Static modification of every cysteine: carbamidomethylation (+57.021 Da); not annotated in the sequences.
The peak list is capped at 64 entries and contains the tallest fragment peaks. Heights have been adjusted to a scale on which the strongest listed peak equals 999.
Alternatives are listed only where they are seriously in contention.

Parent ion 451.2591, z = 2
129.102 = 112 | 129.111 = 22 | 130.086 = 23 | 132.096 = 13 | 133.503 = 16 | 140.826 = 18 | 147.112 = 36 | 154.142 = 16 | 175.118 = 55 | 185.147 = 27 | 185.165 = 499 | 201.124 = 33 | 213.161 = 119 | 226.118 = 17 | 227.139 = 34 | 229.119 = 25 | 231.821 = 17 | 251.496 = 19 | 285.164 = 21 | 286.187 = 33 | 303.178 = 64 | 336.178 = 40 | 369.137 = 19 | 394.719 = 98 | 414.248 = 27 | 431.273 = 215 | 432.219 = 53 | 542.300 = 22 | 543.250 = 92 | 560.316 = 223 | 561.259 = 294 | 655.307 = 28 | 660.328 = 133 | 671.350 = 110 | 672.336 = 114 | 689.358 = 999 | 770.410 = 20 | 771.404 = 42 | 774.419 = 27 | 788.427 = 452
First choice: IVEEQRK, 85%
Mods: none; Calculated mass: 900.5029 Da; Error: +0.8 ppm; Matched intensity: 79%; Bonds covered: 5 of 6
Annotation:
* 129.10 = y1-H2O
* 130.09 = y1-NH3
* 147.11 = y1
* 185.17 = a2
* 201.12 = internal VE-CO
* 213.16 = b2
* 229.12 = internal VE
* 286.19 = y2-NH3
* 336.18 = y5-H2O(2+)
* 394.72 = y6(2+)
* 414.25 = y3-NH3
* 431.27 = y3
* 542.30 = y4-H2O
* 543.25 = internal EEQR
* 560.32 = y4
* 671.35 = y5-H2O
* 672.34 = y5-NH3
* 689.36 = y5
* 770.41 = y6-H2O
* 771.40 = y6-NH3
* 788.43 = y6

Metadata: The sample was obtained from Homo sapiens. Conditions of this sample: strain: HEK293T; material: cells; genotype: 3x-FLAG-viperin overexpression; treatment: anti-FLAG pull-down; extract: anti-FLAG immunoprecipitation. enzyme=trypsin. Instrument = Orbitrap Fusion; fragmentation = HCD.